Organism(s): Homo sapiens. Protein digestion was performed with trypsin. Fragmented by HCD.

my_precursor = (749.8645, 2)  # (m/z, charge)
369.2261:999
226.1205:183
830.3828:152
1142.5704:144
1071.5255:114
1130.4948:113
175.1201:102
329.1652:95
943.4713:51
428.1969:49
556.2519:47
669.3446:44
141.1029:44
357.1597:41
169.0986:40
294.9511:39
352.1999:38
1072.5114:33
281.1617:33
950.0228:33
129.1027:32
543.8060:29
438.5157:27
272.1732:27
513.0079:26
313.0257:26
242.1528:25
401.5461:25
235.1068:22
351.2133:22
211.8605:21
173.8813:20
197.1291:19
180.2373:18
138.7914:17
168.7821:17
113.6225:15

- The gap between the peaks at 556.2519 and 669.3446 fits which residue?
  gap=113.0927; residue=leucine or isoleucine (L/I); residue mass=113.0841

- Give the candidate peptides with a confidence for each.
  PAGMAQLTNMDPPR
Estimated probability: 0.99

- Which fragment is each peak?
  - 141.10: a2
- 169.10: b2
- 175.12: y1
- 226.12: b3
- 242.15: QL internal
- 272.17: y2
- 329.17: a4
- 351.21: y3-H2O
- 352.20: y3-NH3
- 357.16: b4
- 369.23: y3
- 428.20: b5
- 556.25: b6
- 669.34: b7
- 830.38: y7
- 943.47: y8
- 1071.53: y9
- 1130.49: b11
- 1142.57: y10

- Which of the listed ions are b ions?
  b2, b3, b4, b5, b6, b7 and b11.